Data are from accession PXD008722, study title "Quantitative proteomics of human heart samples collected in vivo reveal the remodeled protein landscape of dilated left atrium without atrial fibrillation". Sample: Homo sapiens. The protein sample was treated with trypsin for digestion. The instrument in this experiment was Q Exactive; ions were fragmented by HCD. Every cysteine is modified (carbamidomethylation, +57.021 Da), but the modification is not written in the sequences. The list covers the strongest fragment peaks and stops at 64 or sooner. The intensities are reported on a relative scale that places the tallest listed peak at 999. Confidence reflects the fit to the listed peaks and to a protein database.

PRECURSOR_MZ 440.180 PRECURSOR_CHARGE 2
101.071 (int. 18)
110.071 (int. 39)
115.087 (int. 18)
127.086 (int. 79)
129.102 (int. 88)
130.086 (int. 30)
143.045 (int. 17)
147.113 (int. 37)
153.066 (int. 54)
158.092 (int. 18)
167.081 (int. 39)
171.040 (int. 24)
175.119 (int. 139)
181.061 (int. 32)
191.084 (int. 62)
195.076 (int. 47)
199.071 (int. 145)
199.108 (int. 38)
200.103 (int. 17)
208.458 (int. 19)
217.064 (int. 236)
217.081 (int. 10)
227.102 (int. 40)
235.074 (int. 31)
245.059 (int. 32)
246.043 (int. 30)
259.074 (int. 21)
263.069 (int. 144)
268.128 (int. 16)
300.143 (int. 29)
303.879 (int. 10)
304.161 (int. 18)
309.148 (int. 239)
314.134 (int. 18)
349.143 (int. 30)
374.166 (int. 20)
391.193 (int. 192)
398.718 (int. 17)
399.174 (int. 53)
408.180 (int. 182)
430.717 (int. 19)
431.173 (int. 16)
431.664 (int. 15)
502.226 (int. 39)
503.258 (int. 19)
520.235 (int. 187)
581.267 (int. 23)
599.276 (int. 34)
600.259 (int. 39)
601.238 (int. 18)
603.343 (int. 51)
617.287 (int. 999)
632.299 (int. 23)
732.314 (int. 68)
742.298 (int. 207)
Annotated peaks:
617.287	y5
309.148	y5 2+
391.193	y3
520.235	y4
408.180	prec-CH4SO 2+
199.071	b2-CH4SO
263.069	b2
175.119	y1
732.314	y6
227.102	PE internal
600.259	y5-NH3
502.226	y4-H2O
199.108	PE-CO internal
599.276	y5-H2O
245.059	b2-H2O
235.074	a2
300.143	y5-H2O 2+
374.166	y3-NH3
314.134	PES internal
304.161	y2
158.092	y1-NH3
431.173	prec-H2O 2+
431.664	prec-NH3 2+
217.081	ES internal
Match: M[+15.9949]DPESER
Match confidence: confident, 99%
Elemental formula: C33H54N10O16S | Calculated mass: 878.3440 Da | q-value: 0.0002 | From protein: Pre-B-cell leukemia transcription factor-interacting protein 1 (PBXIP1, Q96AQ6) | Organism: Homo sapiens | Measured neutral mass: 878.345 Da